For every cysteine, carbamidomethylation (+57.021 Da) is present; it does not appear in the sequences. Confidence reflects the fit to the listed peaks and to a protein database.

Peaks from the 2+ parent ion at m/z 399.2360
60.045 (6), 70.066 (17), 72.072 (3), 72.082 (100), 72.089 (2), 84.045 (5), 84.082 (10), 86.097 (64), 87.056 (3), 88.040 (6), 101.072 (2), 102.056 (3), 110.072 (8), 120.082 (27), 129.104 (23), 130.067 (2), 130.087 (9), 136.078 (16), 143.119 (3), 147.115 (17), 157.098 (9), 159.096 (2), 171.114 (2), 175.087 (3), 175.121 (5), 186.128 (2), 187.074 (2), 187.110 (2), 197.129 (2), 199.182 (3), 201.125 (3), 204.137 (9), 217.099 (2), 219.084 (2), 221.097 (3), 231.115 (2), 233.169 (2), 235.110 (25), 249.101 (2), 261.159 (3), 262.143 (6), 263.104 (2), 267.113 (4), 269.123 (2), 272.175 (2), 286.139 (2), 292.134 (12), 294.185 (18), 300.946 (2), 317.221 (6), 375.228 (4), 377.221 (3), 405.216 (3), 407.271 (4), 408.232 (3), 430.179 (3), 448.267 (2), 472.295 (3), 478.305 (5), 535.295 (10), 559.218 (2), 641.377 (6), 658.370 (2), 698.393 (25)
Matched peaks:
imm V	72.082
imm K-NH3	84.082
imm L/I	86.097
imm F	120.082
a2	129.104
y1-NH3	130.087
imm Y	136.078
y1	147.115
b2	157.098
GY internal	221.097
YA internal	235.110
GYA internal	292.134
y2	294.185
GYAI internal	405.216
y3	407.271
y4	478.305
y5	641.377
y6	698.393
Potential peptides:
#1 VGYAIFK: 99%
Monoisotopic mass: 796.4483 Da
Error: +11.4 ppm
Share of listed intensity explained: 69%
Cleavages seen: 6 of 6
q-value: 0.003
Protein match: Nucleolar protein 58 (NOP58, Q9Y2X3)
Protein positions: 9-15
Species: Homo sapiens
Precursor neutral mass: 796.457 Da

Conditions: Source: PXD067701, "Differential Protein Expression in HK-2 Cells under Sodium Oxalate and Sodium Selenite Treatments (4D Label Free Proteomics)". The sample analysed here came from Homo sapiens. Human proximal tubular HK-2 cells were exposed to sodium oxalate (with sodium selenite also studied) to investigate oxalate-induced injury and ferroptosis by label-free proteomics. These runs hold untreated HK-2 cells and sodium oxalate-treated cells, three replicates each. The sample was digested using trypsin. Note that the data were acquired on Q Exactive with HCD fragmentation.